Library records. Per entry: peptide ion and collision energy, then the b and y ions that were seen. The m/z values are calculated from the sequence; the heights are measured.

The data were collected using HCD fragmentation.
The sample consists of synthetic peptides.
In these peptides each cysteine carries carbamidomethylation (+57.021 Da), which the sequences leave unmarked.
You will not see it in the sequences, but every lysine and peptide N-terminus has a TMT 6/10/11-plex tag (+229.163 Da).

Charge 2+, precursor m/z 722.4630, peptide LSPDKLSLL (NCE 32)
245.19 3 (y2)
343.25 76 (b1)
430.29 61 (b2)
500.32 22 (b5++)
507.82 3 (y7++)
551.34 2 (y8++)
556.86 50 (b6++)
600.37 83 (b7++)
642.37 65 (b4)
656.92 100 (b8++)
802.56 46 (y5)
1014.64 30 (y7)
1101.67 31 (y8)
1112.71 1 (b6)

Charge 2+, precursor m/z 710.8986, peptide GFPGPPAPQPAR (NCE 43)
175.12 38 (y1)
246.16 2 (y2)
287.19 100 (b1)
343.21 25 (y3)
417.24 4 (y8++)
434.26 66 (b2)
471.27 1 (y4)
531.31 4 (b3)
568.32 22 (y5)
588.33 66 (b4)
639.36 5 (y6)
685.39 6 (b5)
736.41 15 (y7)
833.46 12 (y8)
853.48 12 (b7)
890.48 10 (y9)
987.54 32 (y10)
1134.61 3 (y11)

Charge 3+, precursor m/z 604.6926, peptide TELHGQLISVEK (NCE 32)
355.71 11 (b4++)
376.28 12 (y1)
384.22 14 (b5++)
448.25 100 (b6++)
460.26 6 (b2)
504.79 63 (b7++)
561.33 12 (b8++)
573.34 13 (b3)
604.39 23 (y3)
604.85 8 (b9++)
620.37 1 (y9++)
691.42 68 (y4)
710.40 9 (b4)
718.90 1 (b11++)
767.42 6 (b5)
804.50 29 (y5)
895.48 3 (b6)
917.59 10 (y6)
1008.57 2 (b7)
1045.65 1 (y7)
1102.67 3 (y8)

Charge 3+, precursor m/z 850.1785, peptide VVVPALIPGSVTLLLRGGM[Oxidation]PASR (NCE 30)
175.12 7 (y1)
329.24 34 (b1)
424.21 3 (y8++)
428.31 39 (b2)
430.24 4 (y4)
527.38 77 (b3)
691.32 4 (y7)
695.47 8 (b5)
737.41 1 (y14++)
808.55 15 (b6)
814.45 10 (y16++)
870.99 3 (y17++)
921.63 21 (b7)
927.54 3 (y18++)
929.61 5 (b16++)
1011.58 100 (y20++)
1061.11 24 (y21++)
1110.65 34 (y22++)
1187.71 5 (b22++)

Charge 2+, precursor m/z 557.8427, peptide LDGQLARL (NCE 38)
132.10 6 (y1)
343.25 29 (b1)
458.28 82 (b2)
492.30 35 (b7++)
515.30 12 (b3)
643.36 94 (b4)
657.40 100 (y6)
756.45 47 (b5)
772.43 35 (y7)
827.48 29 (b6)

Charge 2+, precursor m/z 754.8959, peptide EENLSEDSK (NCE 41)
359.21 33 (b1)
376.28 14 (y1)
463.31 100 (y2)
488.26 56 (b2)
578.33 19 (y3)
602.30 68 (b3)
715.38 17 (b4)
794.41 31 (y5)
907.49 19 (y6)
931.46 15 (b6)
1046.48 74 (b7)
1150.58 16 (y8)